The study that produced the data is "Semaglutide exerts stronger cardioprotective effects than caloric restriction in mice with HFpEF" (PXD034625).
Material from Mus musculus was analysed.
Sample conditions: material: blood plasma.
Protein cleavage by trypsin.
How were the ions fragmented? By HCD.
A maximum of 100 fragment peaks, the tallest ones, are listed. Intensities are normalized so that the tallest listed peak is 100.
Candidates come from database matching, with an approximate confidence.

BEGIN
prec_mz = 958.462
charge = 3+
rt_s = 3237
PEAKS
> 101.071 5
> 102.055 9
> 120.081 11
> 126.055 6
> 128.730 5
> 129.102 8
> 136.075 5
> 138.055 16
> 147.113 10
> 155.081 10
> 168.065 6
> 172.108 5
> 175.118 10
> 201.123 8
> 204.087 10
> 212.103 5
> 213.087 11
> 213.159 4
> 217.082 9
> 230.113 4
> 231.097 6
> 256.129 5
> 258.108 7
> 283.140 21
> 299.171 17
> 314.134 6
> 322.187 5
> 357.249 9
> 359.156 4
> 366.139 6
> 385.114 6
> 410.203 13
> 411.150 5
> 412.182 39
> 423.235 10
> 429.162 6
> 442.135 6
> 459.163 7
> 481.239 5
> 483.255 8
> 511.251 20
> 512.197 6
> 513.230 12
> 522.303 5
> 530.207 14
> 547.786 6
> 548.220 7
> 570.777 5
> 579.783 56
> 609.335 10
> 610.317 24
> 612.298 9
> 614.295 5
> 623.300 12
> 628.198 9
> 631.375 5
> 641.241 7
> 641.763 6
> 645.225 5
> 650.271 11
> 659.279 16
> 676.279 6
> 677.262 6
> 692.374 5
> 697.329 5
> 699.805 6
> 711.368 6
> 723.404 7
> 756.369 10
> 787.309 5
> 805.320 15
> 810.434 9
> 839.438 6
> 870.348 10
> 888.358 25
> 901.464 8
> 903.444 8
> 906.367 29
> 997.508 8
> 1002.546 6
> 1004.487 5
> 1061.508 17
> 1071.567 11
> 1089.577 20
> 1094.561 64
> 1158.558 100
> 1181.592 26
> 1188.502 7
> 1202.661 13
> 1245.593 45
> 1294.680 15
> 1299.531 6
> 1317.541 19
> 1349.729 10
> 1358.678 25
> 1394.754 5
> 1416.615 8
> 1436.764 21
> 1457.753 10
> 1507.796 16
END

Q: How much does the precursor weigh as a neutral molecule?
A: First m/z − 1.00728, then × 3: 2872.364 Da.

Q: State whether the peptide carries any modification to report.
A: Yes, the peptide bears oxidation on M21.

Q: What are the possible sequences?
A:
#1 ETTDTEQTPGQEVVLSPGTFM[+15.9949]SVTFR (strong)

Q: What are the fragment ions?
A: immonium Q 101.071, a1 102.055, immonium F 120.081, internal-PG 155.081, y1 175.118, internal-LS 201.123, internal-QT-H2O 212.103, b2-H2O 213.087, internal-VL 213.159, internal-TD 217.082, internal-QT 230.113, b2 231.097, internal-TPG 256.129, internal-EQ 258.108, internal-PGQ 283.140, b3-H2O 314.134, y2 322.187, internal-TEQ 359.156, internal-PGQE 412.182, y3 423.235, b4-H2O 429.162, internal-PGQEV 511.251, y4 522.303, b5-H2O 530.207, y10-CH4SO^2 547.786, b5 548.220, y10-H2O^2 570.777, y10^2 579.783, y5 609.335, internal-PGQEVV 610.317, y11-H2O^2 614.295, y11^2 623.300, b6 677.262, y6-CH4SO 692.374, y6 756.369, b7-H2O 787.309, b7 805.320, y7-CH4SO 839.438, b8-H2O 888.358, y7 903.444, b8 906.367, y9-CH4SO 997.508, y8 1004.487, y9 1061.508, y10-CH4SO 1094.561, y10 1158.558, y11-CH4SO 1181.592, b11 1188.502, y11 1245.593, y12-CH4SO 1294.680, b12-H2O 1299.531, b12 1317.541, y12 1358.678, b13 1416.615, y13 1457.753

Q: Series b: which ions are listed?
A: b2, b5, b6, b7, b8, b11, b12 and b13.